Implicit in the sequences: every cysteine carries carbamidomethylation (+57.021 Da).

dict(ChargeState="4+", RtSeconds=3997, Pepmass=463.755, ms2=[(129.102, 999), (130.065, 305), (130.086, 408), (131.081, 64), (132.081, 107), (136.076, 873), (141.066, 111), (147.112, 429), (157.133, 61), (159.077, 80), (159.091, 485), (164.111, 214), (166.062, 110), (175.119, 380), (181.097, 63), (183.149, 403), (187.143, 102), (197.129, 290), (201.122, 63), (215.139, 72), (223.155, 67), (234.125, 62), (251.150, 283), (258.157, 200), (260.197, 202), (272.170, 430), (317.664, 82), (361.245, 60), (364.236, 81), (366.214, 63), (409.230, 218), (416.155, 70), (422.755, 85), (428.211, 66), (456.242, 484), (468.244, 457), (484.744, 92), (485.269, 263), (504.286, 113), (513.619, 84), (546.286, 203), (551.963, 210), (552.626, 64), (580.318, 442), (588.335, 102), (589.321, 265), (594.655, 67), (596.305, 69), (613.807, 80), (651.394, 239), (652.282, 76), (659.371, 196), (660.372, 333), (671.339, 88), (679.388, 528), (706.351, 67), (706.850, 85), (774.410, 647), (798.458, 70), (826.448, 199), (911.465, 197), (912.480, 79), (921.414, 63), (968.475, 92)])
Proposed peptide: ELKDQTIIHWDNVIK - 0.90
Modified residues: none
Molecular formula: C84H134N22O25
Calculated mass: 1850.9890 Da
Matched intensity: 37%
Bond coverage: 5 of 14
Precursor neutral mass: 1850.991 Da
Fragment ions: {"y1": 147.112, "y2": 260.197, "y5": 588.335, "y6": 774.410, "y7": 911.465, "y7²⁺": 456.242, "y1-H2O": 129.102, "y1-NH3": 130.086, "b4-H2O": 468.244, "b5-H2O": 596.305, "a2": 215.139, "IIH internal": 364.236, "WDN internal": 416.155, "LKDQ internal": 485.269, "immonium W": 159.091}

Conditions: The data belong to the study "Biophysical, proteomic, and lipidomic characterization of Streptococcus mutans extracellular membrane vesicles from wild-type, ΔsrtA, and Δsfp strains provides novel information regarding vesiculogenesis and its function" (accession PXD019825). Sample: Streptococcus mutans serotype C. Sample conditions: material: cytoplasmic membrane; medium: Terleckyj defined medium; genotype: srtA deletion. Digestion of the proteins employed trypsin. What were the spectra measured on? Q Exactive HF.